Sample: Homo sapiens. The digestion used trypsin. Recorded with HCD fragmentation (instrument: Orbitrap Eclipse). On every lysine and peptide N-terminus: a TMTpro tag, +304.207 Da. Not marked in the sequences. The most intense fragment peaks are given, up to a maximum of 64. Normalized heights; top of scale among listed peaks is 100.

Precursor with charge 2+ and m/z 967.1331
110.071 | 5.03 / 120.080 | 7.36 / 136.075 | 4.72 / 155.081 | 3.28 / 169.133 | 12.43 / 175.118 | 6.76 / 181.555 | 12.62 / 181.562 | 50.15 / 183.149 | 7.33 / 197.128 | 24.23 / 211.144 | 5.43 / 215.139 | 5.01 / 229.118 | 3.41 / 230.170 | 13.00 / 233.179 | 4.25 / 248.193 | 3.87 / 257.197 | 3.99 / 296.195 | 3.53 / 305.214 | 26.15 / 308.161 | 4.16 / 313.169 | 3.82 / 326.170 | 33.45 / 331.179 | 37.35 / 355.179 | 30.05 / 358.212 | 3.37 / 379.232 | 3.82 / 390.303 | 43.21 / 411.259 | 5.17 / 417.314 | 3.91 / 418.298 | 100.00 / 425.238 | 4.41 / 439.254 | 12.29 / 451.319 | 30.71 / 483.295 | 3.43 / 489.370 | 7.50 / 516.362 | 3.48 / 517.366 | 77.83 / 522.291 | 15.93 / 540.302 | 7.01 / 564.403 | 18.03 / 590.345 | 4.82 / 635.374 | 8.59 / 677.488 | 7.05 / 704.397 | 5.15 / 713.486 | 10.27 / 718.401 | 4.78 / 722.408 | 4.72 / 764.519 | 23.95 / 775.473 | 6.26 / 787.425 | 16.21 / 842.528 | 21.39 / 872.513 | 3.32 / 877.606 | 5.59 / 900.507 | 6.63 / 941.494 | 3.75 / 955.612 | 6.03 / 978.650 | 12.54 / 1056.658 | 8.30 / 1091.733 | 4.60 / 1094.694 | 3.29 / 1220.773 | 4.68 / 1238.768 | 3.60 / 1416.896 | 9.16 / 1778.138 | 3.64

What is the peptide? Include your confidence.
- IVPVEITISLLK: very high, 99%

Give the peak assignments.
169.133: int. VP-28; 197.128: int. VP; 215.139: int. IT; 229.118: int. VE; 296.195: int. VPV; 305.214: intact tag; 308.161: int. PVE-18; 326.170: int. PVE; 390.303: a1; 418.298: b1; 425.238: int. VPVE; 439.254: int. PVEI; 451.319: y1; 489.370: a2; 517.366: b2; 540.302: int. PVEIT; 564.403: y2; 677.488: y3; 713.486: b4; 764.519: y4; 842.528: b5; 877.606: y5; 955.612: b6; 978.650: y6; 1056.658: b7; 1091.733: y7; 1220.773: y8; 1238.768: b9-18; 1416.896: y10

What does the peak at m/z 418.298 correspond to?
The peak at m/z 418.298 is the ion b1, which here means the first residue (I), charge 1+.

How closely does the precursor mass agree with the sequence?
Using the theoretical m/z of 967.1333, one obtains an error of -0.2 ppm.

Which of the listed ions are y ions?
y1, y2, y3, y4, y5, y6, y7, y8 and y10.

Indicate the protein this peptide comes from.
UMP-CMP kinase (CMPK1, P30085), residues 62 to 73.